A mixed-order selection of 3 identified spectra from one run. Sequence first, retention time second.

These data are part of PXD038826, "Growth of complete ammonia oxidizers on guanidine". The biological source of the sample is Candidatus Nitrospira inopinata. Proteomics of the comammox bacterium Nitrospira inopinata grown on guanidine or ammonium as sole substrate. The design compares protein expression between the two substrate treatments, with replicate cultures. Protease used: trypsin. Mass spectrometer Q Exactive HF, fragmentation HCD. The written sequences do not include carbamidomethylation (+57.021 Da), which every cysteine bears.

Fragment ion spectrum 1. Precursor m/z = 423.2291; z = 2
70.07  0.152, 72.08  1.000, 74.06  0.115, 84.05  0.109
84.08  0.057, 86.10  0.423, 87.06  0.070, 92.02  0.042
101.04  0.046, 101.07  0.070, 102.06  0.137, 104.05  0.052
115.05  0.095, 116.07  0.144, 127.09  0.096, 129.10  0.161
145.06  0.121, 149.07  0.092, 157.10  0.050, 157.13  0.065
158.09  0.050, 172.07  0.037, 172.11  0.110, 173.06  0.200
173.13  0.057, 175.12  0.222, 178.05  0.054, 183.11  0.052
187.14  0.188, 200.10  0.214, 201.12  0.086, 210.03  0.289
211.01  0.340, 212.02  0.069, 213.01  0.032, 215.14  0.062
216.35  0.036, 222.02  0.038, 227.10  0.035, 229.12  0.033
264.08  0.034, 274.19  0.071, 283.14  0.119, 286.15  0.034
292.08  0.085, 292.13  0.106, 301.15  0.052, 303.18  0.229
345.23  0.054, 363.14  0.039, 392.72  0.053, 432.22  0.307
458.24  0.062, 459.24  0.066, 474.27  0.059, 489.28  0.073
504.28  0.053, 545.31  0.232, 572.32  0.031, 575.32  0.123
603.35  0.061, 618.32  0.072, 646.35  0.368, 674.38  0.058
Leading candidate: [Carbamyl]-GVTLEQR
ID confidence: 85%
Lower-ranked matches: none
Matched peaks: 72.08 [imm V] | 74.06 [imm T] | 84.05 [imm E-H2O] | 86.10 [imm L/I] | 101.04 [b1] | 101.07 [imm Q] | 102.06 [imm E] | 158.09 [y1-NH3] | 172.11 [a2] | 173.13 [int(VT-CO)] | 175.12 [y1] | 183.11 [int(VT-H2O)] | 187.14 [int(TL-CO)] | 200.10 [b2] | 201.12 [int(VT)] | 215.14 [int(TL)] | 283.14 [b3-H2O] | 286.15 [y2-NH3] | 301.15 [b3] | 303.18 [y2] | 432.22 [y3] | 545.31 [y4] | 646.35 [y5]
RT: 21.9 min

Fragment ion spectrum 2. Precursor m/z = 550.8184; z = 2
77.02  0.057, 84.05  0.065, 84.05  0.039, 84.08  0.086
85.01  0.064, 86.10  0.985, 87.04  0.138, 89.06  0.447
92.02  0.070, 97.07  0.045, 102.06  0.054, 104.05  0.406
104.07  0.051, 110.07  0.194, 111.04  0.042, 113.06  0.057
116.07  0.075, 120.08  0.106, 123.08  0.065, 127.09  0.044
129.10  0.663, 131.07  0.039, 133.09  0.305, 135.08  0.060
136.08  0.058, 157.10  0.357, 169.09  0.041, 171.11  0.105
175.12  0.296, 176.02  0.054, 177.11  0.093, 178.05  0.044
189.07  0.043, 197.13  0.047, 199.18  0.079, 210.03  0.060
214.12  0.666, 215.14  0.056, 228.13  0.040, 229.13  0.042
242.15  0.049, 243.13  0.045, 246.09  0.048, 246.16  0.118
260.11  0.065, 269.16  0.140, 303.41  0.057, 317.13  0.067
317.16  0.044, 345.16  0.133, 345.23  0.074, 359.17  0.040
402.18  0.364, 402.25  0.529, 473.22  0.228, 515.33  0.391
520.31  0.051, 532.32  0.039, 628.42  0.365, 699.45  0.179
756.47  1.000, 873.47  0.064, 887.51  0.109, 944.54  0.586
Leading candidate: [Carbamyl]-LGMGALLGVAR
ID confidence: 90%
Lower-ranked matches: none
Matched peaks: 86.10 [imm L/I] | 104.05 [imm M] | 129.10 [a1] | 157.10 [b1] | 171.11 [int(LG)] | 175.12 [y1] | 189.07 [int(GM)] | 214.12 [b2] | 228.13 [int(GVA)] | 229.13 [y2-NH3] | 242.15 [int(GAL)] | 246.09 [int(GMG)] | 246.16 [y2] | 260.11 [int(MGA)] | 317.13 [int(GMGA)] | 317.16 [a3] | 345.16 [b3] | 345.23 [y3] | 402.18 [b4] | 402.25 [y4] | 473.22 [b5] | 515.33 [y5] | 628.42 [y6] | 699.45 [y7] | 756.47 [y8] | 887.51 [y9] | 944.54 [y10]
RT: 92.3 min

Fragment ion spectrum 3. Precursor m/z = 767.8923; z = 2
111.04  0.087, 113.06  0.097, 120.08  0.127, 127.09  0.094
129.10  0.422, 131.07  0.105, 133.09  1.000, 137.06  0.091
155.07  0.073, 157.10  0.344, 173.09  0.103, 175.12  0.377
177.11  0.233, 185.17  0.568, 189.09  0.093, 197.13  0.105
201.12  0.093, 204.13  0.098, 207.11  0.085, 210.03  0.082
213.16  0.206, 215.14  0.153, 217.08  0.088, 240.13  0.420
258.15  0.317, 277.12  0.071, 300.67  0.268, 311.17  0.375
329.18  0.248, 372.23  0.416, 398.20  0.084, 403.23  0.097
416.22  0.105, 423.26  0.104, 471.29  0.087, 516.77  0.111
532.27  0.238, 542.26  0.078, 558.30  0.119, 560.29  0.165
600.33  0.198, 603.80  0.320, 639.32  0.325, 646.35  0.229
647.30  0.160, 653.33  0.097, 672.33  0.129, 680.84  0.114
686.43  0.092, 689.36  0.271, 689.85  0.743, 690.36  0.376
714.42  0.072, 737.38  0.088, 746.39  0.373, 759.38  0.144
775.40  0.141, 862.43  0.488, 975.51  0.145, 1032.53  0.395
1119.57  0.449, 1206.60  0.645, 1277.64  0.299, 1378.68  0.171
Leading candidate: [Carbamyl]-ITASSGLSKDEVER
ID confidence: 85%
Lower-ranked matches: none
Matched peaks: 129.10 [a1] | 157.10 [b1] | 173.09 [int(TA)] | 175.12 [y1] | 201.12 [int(LS)] | 240.13 [b2-H2O] | 258.15 [b2] | 311.17 [b3-H2O] | 329.18 [b3] | 398.20 [b4-H2O] | 403.23 [y3] | 416.22 [b4] | 516.77 [y9^2] | 532.27 [y4] | 542.26 [b6-H2O] | 560.29 [y10^2] | 603.80 [y11^2] | 639.32 [y12^2] | 647.30 [y5] | 680.84 [b13^2] | 689.85 [y13^2] | 759.38 [parent-NH3^2] | 775.40 [y6] | 862.43 [y7] | 975.51 [y8] | 1032.53 [y9] | 1119.57 [y10] | 1206.60 [y11] | 1277.64 [y12] | 1378.68 [y13]
RT: 68.8 min